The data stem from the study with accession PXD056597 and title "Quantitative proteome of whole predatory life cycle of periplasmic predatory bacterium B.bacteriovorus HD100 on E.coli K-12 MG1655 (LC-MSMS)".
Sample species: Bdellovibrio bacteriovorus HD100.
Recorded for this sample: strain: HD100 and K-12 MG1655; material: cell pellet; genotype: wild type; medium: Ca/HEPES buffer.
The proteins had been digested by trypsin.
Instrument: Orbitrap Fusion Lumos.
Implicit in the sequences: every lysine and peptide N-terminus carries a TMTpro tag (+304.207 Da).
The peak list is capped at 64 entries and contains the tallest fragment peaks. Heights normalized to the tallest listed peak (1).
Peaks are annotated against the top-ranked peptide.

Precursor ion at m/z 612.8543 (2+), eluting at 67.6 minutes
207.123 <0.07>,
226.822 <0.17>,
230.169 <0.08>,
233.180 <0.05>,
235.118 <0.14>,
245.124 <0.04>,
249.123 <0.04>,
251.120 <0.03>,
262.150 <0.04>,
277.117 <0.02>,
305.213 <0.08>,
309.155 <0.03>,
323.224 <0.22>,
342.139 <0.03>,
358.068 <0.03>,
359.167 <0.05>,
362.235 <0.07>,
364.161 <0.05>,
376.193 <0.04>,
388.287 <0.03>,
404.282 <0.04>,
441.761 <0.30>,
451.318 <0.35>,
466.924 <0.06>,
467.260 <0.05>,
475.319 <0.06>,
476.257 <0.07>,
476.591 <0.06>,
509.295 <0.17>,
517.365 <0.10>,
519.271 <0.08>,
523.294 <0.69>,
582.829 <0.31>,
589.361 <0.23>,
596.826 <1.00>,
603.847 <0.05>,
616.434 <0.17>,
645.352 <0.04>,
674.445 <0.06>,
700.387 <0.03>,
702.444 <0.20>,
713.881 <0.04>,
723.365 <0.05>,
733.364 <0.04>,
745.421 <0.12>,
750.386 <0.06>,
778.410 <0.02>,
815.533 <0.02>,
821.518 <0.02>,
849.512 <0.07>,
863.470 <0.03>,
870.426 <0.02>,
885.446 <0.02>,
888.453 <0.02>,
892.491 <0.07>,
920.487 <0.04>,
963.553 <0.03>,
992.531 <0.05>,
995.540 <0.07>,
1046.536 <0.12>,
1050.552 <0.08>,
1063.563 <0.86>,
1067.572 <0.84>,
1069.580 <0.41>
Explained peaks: b3 at 589.361; b4 at 702.444; intact tag at 305.213; b5 at 849.512; b1 at 362.235; b2 at 475.319; y6 at 750.386; a4 at 674.445; p-H2O²⁺ at 603.847; y3-NH3 at 359.167; y6-NH3 at 733.364; y2-NH3 at 245.124; y3 at 376.193; y2 at 262.150; b6 at 963.553; y7 at 863.470; a5 at 821.518
Possible identities: {"GLNIFNSR": 0.90}
PTMs: only the fixed ones | Molecular formula: C48[13C]7H90N14[15N]2O15 | Explained intensity: 14% | Bond coverage: 6 of 7 | Protein match: Aminopeptidase N (pepN, Q6MK88) | Location: 265-272 | Organism: Bdellovibrio bacteriovorus | Stretches of unproven order: S7-R8